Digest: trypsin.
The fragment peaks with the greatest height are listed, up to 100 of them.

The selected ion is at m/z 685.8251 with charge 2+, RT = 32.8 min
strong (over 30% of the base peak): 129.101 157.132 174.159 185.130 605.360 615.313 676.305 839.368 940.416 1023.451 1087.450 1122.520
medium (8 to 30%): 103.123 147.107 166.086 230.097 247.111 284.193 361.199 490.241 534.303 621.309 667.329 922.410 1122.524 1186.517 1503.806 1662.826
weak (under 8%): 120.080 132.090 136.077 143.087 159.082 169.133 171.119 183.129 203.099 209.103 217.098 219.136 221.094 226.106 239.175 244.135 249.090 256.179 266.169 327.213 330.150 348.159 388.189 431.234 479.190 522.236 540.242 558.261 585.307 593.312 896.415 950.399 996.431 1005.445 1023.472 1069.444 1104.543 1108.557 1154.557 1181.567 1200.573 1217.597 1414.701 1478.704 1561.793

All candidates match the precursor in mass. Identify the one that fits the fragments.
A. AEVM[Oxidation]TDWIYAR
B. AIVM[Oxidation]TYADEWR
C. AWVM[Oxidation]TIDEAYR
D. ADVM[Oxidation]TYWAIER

Candidate B: AIVM[Oxidation]TYADEWR. The counts of b and y ions that match are 0 for A, 9 for B, 0 for C and 0 for D.

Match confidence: high, 99%
Assignments: y2 = 361.199, y3 = 490.241, y5 = 676.305, y6 = 839.368, y7 = 940.416, y8 = 1087.450, y9 = 1186.517, b2 = 185.130, b4 = 431.234, y7-H2O = 922.410, y8-CH4SO = 1023.451, y8-H2O = 1069.444, y9-CH4SO = 1122.520, a2 = 157.132, internal VM[Oxidation]T-H2O = 330.150, internal VM[Oxidation]T = 348.159, immonium Y = 136.077